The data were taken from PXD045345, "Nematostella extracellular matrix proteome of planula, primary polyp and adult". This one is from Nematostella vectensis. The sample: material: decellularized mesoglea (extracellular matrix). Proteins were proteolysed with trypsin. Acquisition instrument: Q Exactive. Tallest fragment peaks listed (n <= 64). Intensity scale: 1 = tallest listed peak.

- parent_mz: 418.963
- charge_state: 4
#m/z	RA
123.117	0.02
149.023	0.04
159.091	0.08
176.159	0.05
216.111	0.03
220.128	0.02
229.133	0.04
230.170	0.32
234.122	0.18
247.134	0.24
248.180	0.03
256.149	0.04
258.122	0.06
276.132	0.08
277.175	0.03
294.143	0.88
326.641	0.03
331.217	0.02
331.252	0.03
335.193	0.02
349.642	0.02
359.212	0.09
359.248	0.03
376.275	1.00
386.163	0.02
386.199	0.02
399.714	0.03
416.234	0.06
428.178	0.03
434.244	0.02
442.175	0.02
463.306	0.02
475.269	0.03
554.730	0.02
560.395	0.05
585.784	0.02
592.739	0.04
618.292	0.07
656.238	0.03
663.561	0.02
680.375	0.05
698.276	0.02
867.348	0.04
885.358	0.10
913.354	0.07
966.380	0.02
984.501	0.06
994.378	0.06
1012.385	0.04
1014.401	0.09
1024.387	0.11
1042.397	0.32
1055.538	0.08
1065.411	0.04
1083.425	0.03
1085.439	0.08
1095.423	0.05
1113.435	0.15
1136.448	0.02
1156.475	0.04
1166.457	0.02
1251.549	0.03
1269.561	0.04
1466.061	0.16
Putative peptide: [TMT6plex]-EGSDAWEAAIK[TMT6plex], carrying a calcium ion in place of two protons (+37.947 Da) at an undetermined site [very likely, 90%]
Protein's organism: Nematostella vectensis | Observed mass: 1671.823 Da
What each peak is: 159.091 [immonium W]; 230.170 [tag ion]; 258.122 [AW internal]; 331.217 [a1]; 359.212 [b1]; 359.248 [y1-NH3]; 376.275 [y1]; 399.714 [y5(2+)]; 416.234 [b2]; 475.269 [a3]; 560.395 [y3]; 585.784 [y8(2+)]; 618.292 [b4]; 984.501 [y6]; 1014.401 [a7]; 1024.387 [b7-H2O]; 1042.397 [b7]; 1055.538 [y7]; 1085.439 [a8]; 1095.423 [b8-H2O]; 1113.435 [b8]; 1166.457 [b9-H2O]